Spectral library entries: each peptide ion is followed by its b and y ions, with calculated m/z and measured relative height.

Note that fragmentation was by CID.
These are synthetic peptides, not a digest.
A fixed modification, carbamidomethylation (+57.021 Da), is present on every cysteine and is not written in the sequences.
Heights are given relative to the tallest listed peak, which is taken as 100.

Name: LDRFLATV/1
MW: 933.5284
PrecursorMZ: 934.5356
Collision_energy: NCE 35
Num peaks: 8
385.2194 10 b3
403.2551 1 y4
532.2878 3 b4
645.3719 5 b5
706.4246 100 y6
716.4090 9 b6
817.4567 14 b7
821.4516 2 y7

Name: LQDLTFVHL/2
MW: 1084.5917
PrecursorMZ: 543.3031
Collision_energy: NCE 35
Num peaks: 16
242.1499 33 b2
269.1608 9 y2
357.1768 15 b3
368.2292 4 y3
470.2609 10 b4
477.7558 33 b8++
486.7611 16 y8++
515.2977 55 y4
571.3086 6 b5
616.3453 23 y5
718.3770 1 b6
729.4294 15 y6
817.4454 4 b7
844.4564 100 y7
954.5043 2 b8
972.5149 2 y8

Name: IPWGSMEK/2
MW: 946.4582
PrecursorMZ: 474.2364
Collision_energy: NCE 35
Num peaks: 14
147.1128 5 y1
211.1441 4 b2
369.1680 8 y6++
397.2234 2 b3
407.1959 6 y3
417.6944 100 y7++
454.2449 1 b4
494.2279 1 y4
541.2769 4 b5
551.2494 7 y5
672.3174 1 b6
737.3287 20 y6
801.3600 9 b7
834.3815 14 y7

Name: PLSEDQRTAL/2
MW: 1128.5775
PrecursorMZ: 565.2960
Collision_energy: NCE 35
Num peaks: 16
211.1441 25 b2
298.1761 6 b3
413.7063 4 b7++
427.2187 10 b4
460.2878 10 y4
464.2302 8 b8++
499.7487 90 b9++
516.7697 4 y9++
542.2457 48 b5
588.3464 48 y5
670.3043 4 b6
703.3734 21 y6
826.4053 6 b7
832.4159 15 y7
919.4479 100 y8
1032.5320 8 y9

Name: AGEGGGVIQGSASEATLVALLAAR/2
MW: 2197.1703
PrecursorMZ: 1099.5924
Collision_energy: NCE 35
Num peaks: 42
317.1932 3 y3
429.1729 2 b6
430.2773 13 y4
528.2413 8 b7
543.3613 14 y5
614.3984 45 y6
641.3253 14 b8
643.3774 1 y13++
713.4669 32 y7
715.4041 2 y15++
769.3839 19 b9
779.4334 2 y16++
826.5509 20 y8
835.9754 2 y17++
885.5096 1 y18++
913.4374 7 b11
914.0204 3 y19++
927.5986 19 y9
942.5311 3 y20++
971.0418 8 y21++
984.4745 11 b12
998.6357 27 y10
1035.5631 8 y22++
1064.0739 3 y23++
1071.5065 8 b13
1127.6783 20 y11
1200.5491 7 b14
1214.7103 46 y12
1271.5862 7 b15
1285.7474 29 y13
1372.6339 25 b16
1429.8009 100 y15
1485.7180 7 b17
1557.8595 72 y16
1584.7864 15 b18
1655.8235 7 b19
1670.9436 43 y17
1768.9076 6 b20
1770.0120 7 y18
1881.9916 5 b21
1884.0549 2 y20
1953.0287 3 b22

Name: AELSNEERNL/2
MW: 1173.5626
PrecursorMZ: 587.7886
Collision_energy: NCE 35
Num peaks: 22
201.0870 30 b2
246.1448 13 y2
314.1711 18 b3
330.6692 3 y5++
387.6907 14 y6++
401.2031 17 b4
402.2459 48 y3
431.2067 1 y7++
465.2198 19 b8++
487.7487 77 y8++
515.2460 9 b5
522.2413 100 b9++
531.2885 87 y4
552.2700 14 y9++
644.2886 9 b6
660.3311 23 y5
773.3312 16 b7
774.3741 40 y6
861.4061 70 y7
929.4323 32 b8
974.4902 25 y8
1043.4752 8 b9

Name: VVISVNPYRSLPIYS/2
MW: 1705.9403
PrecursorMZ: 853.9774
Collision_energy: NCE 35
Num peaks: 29
269.1132 5 y2
479.2500 50 y4
498.3286 2 b5
499.7689 1 y8++
548.2953 1 y9++
558.3140 1 b10++
592.3341 4 y5
605.3168 3 y10++
612.3715 5 b6
614.8561 5 b11++
654.8510 3 y11++
663.3824 15 b12++
679.3661 3 y6
698.3670 2 y12++
709.4243 2 b7
719.9245 20 b13++
754.9090 4 y13++
801.4561 31 b14++
804.4432 2 y14++
835.4672 4 y7
872.4876 1 b8
998.5306 2 y8
1028.5887 8 b9
1095.5834 12 y9
1115.6207 4 b10
1209.6262 11 y10
1228.7048 100 b11
1395.7267 2 y12
1438.8417 8 b13

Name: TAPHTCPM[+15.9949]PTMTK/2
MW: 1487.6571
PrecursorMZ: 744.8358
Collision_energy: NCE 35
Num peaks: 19
379.2010 1 y3
407.2037 3 b4
508.2514 2 b5
541.7376 3 y9++
577.3014 6 y5
610.2670 3 y10++
658.7935 100 y11++
668.2820 3 b6
671.7831 2 b12++
694.3120 3 y12++
724.3368 1 y6
821.3896 7 y7
912.3702 17 b8
981.4202 6 y8
1082.4679 11 y9
1219.5269 2 y10
1241.5111 1 b11
1316.5796 1 y11
1342.5588 2 b12

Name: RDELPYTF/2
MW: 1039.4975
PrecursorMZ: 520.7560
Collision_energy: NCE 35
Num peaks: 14
166.0863 33 y1
267.1339 39 y2
272.1353 1 b2
306.1610 2 b5++
387.6927 2 b6++
401.1779 6 b3
430.1973 3 y3
438.2165 79 b7++
514.2620 78 b4
527.2500 50 y4
611.3148 4 b5
640.3341 3 y5
774.3781 66 b6
875.4258 100 b7

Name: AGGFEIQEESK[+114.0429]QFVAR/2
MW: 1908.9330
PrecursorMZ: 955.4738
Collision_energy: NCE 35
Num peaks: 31
333.1557 3 b4
345.2245 21 y3
462.1983 16 b5
492.2929 43 y4
539.7856 2 y8++
575.2824 21 b6
604.3069 2 y9++
620.3515 51 y5
645.8017 1 b11++
668.3362 4 y10++
703.3409 14 b7
724.8782 15 y11++
789.3995 16 y12++
832.3835 20 b8
862.4894 38 y6
868.4179 4 b15++
891.4445 36 y14++
919.9552 9 y15++
949.5214 30 y7
961.4261 6 b9
1048.4581 9 b10
1078.5640 71 y8
1207.6066 96 y9
1290.5961 23 b11
1335.6652 100 y10
1418.6547 18 b12
1448.7493 35 y11
1565.7230 15 b13
1577.7919 7 y12
1664.7915 29 b14
1735.8286 19 b15

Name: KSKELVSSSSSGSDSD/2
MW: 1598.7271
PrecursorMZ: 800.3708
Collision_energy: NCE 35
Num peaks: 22
336.1038 3 y3
480.1573 4 y5
567.1893 13 y6
586.3559 17 b5
632.8226 12 b13++
654.2213 16 y7
685.4243 100 b6
690.3361 97 b14++
692.8074 4 y14++
733.8521 32 b15++
736.3234 7 y15++
741.2534 13 y8
772.4564 31 b7
828.2853 5 y9
915.3174 45 y10
946.5204 9 b9
1014.3858 14 y11
1033.5524 15 b10
1120.5845 9 b11
1127.4698 3 y12
1256.5125 5 y13
1471.6394 4 y15